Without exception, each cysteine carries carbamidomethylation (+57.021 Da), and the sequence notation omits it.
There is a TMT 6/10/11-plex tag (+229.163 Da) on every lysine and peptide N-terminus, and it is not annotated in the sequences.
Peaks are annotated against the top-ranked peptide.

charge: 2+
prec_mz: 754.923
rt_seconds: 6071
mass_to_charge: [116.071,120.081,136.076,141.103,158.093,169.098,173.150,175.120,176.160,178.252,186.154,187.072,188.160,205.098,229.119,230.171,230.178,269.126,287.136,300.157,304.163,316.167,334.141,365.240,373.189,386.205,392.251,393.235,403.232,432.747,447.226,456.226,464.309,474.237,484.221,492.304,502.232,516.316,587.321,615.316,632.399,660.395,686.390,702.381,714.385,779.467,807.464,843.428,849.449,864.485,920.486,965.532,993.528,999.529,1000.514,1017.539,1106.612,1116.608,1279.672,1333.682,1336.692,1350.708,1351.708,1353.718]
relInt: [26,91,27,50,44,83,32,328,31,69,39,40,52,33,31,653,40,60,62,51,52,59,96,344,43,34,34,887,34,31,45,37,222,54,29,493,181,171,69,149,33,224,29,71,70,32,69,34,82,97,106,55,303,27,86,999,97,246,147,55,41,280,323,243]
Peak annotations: F immonium (120.081) | Y immonium (136.076) | internal-PA-CO (141.103) | y1-NH3 (158.093) | internal-PA (169.098) | y1 (175.120) | internal-GE (187.072) | internal-FG (205.098) | internal-VE (229.119) | intact tag (230.171) | y2-NH3 (287.136) | internal-GEL (300.157) | y2 (304.163) | internal-PAF (316.167) | internal-FGE (334.141) | a1 (365.240) | internal-PAFG (373.189) | y3-NH3 (386.205) | b1 (393.235) | y3 (403.232) | internal-FGEL (447.226) | a2 (464.309) | b2 (492.304) | internal-PAFGE (502.232) | y4 (516.316) | internal-PAFGEL (615.316) | a4 (632.399) | b4 (660.395) | y6 (702.381) | a5 (779.467) | b5 (807.464) | y7 (849.449) | b6 (864.485) | y8 (920.486) | a7 (965.532) | b7 (993.528) | y9-H2O (999.529) | y9-NH3 (1000.514) | y9 (1017.539) | b8 (1106.612) | y10 (1116.608)
Possible sequences:
#1 YVPAFGELVER 99%
Modifications: only the fixed ones
Chemical formula: C68[13C]4H110N15[15N]O19
Explained intensity: 79%
Cleavages seen: 10 of 10
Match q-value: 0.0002
Species: Desulfitobacterium hafniense
Residues whose order the peaks leave open: none

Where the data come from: Organism: Desulfitobacterium hafniense DCB-2. Experimental condition: strain: DCB-2; material: cells; extract: OFF-Gel peptide fraction; fraction: 02. Digested with trypsin. Data were collected with HCD fragmentation on Orbitrap Fusion Lumos.